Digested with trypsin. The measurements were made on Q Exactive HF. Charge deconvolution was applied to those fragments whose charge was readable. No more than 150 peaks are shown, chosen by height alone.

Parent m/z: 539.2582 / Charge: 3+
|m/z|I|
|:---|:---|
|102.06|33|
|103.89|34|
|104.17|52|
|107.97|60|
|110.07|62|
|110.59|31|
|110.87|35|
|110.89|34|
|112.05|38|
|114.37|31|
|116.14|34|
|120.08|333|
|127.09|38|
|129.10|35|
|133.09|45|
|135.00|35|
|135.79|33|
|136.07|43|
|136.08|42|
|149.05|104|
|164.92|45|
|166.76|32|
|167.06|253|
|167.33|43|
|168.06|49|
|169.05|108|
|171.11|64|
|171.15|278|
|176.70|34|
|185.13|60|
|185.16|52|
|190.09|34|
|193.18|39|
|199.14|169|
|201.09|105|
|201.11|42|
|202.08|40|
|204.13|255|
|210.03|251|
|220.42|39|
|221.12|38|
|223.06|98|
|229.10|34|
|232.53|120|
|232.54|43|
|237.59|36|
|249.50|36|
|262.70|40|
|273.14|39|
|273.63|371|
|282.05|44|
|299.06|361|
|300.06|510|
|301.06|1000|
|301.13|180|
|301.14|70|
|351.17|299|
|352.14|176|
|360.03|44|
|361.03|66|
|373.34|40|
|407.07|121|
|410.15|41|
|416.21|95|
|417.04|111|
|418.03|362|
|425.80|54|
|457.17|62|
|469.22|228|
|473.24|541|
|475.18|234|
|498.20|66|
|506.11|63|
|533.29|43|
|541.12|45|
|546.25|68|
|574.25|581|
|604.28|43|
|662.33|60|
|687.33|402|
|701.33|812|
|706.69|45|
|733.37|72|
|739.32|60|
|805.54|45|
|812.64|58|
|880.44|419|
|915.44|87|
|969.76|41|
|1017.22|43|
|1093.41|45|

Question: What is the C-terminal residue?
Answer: Lysine, symbol K.

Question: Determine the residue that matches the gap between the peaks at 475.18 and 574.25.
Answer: Peak-to-peak difference 99.07; matches valine (V), residue mass 99.07.

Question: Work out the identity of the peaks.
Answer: {"204.13": "y_2+ +GK", "416.21": "y_4+ +PD", "473.24": "y_5+ +G", "604.28": "y_6+ +M", "701.33": "y_7+ +P", "351.17": "y_7++", "301.13": "b_2+ +HY", "475.18": "b_3+ +C(+71.04)", "574.25": "b_4+ +V", "687.33": "b_5+ +I", "915.44": "b_7+ +LD", "129.10": "y_1-H2O+", "457.17": "b_3-H2O+", "273.14": "a_2+", "546.25": "a_4+", "498.20": "internal PMGPD", "110.07": "imm. H", "136.08": "imm. Y"}

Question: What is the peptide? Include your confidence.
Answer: HYC(+71.04)VILDPMGPDGK [very likely]

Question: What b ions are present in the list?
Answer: b2, b3, b4, b5 and b7.

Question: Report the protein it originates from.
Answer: Major vault protein (Mvp, Q9EQK5), residues 280 to 293.